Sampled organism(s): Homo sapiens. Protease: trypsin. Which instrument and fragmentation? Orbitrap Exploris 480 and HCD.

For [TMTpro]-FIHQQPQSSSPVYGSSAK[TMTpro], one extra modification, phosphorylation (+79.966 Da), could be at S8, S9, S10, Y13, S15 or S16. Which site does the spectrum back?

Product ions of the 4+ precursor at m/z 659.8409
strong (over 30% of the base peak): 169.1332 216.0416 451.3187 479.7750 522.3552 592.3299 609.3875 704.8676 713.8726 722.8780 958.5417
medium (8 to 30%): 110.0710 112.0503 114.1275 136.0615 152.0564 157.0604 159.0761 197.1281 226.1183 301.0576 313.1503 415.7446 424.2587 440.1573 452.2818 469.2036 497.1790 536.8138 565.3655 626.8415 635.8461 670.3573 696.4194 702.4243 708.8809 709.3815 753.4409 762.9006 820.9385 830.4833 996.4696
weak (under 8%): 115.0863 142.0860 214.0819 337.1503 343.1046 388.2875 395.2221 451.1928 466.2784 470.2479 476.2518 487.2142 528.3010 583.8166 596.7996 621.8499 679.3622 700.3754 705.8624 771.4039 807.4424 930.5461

Modified at Y13: [TMTpro]-FIHQQPQSSSPVY[Phospho]GSSAK[TMTpro]. The ion evidence from y4 at 696.4194 and y5 at 753.4409 matches a modified Y13 and not a modification on S15. Localization to Y13 is in line with b10^2+ at 722.8780, b12^2+ at 820.9385 and y6 at 996.4696; localization to S10 is not. On the basis of y3 at 609.3875, y4 at 696.4194 and y5 at 753.4409, the site that fits is Y13, not S16.

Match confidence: 99%
Ion assignments:
110.0710 → immonium H
159.0761 → int. SA
169.1332 → int. PV-CO
197.1281 → int. PV
216.0416 → immonium Y(ph)
226.1183 → int. QP
301.0576 → int. Y[Phospho]G
313.1503 → int. PQS
343.1046 → int. VY[Phospho]
415.7446 → b4^2+
440.1573 → int. PVY[Phospho]
451.3187 → y1
452.2818 → b1
479.7750 → b5^2+
487.2142 → int. PQSSS
497.1790 → int. PVY[Phospho]G
522.3552 → y2
528.3010 → b6^2+
565.3655 → b2
583.8166 → b7-NH3^2+
592.3299 → b7^2+
596.7996 → y8^2+
609.3875 → y3
626.8415 → b8-H2O^2+
635.8461 → b8^2+
670.3573 → b9-H2O^2+
679.3622 → b9^2+
696.4194 → y4
702.4243 → b3
713.8726 → b10-H2O^2+
722.8780 → b10^2+
753.4409 → y5
771.4039 → b11^2+
820.9385 → b12^2+
830.4833 → b4
930.5461 → a5
958.5417 → b5
996.4696 → y6